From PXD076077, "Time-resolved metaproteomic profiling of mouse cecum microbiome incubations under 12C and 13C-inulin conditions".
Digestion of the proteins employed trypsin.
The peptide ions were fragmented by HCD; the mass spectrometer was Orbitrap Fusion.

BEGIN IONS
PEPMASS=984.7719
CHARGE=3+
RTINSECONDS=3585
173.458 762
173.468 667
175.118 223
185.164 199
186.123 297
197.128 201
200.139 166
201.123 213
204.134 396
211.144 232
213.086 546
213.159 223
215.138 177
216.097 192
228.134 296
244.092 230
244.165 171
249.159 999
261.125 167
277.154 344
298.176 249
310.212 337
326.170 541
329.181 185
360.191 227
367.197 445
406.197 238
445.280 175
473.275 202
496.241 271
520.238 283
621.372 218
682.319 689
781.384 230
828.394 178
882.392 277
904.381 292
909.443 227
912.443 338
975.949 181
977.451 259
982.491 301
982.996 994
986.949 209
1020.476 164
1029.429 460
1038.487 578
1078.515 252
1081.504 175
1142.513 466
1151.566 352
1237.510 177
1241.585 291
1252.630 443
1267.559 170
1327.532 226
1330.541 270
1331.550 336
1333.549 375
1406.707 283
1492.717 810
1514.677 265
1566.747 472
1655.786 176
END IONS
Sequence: LTTC[+57.0215]ANAGDYSTMPDIVLM[+15.9949]QDNSYQK (confidence 90%)
Explained intensity: 16%; Backbone bonds with an ion: 7 of 25; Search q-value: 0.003
Annotation: 882.392 = y7 | 1029.429 = y8 | 1142.513 = y9 | 1241.585 = y10 | 1566.747 = y13 | 215.138 = b2 | 904.381 = b9 | 1078.515 = y9-CH4SO | 197.128 = b2-H2O | 298.176 = b3-H2O | 1237.510 = b12-H2O